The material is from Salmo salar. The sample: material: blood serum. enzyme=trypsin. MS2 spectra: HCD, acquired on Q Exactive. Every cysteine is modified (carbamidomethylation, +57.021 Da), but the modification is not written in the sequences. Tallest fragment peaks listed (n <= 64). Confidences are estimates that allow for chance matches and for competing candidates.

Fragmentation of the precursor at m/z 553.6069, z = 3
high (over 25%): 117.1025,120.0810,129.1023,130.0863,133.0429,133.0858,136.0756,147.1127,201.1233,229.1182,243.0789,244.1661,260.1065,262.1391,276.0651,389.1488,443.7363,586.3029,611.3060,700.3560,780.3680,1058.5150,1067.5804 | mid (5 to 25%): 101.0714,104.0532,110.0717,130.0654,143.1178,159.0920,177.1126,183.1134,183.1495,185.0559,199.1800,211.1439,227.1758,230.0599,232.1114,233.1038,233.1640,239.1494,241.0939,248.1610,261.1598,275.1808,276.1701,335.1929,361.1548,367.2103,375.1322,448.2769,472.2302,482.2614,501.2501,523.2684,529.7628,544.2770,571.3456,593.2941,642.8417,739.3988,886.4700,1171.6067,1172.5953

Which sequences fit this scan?
1) VCDLLGDFKEFSTK	99%

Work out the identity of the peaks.
y1 147.1127, y2 248.1610, y3 335.1929, y4 482.2614, y5 611.3060, y6 739.3988, y7 886.4700, y7^2 443.7363, y8^2 501.2501, y9 1058.5150, y9^2 529.7628, y10 1171.6067, y10^2 586.3029, y11^2 642.8417, y12^2 700.3560, y13^2 780.3680, b2 260.1065, b3 375.1322, y1-H2O 129.1023, y1-NH3 130.0863, y3-H2O^2 159.0920, y5-H2O 593.2941, a2 232.1114, internal CDL 389.1488, imm F 120.0810, imm C(cam) 133.0429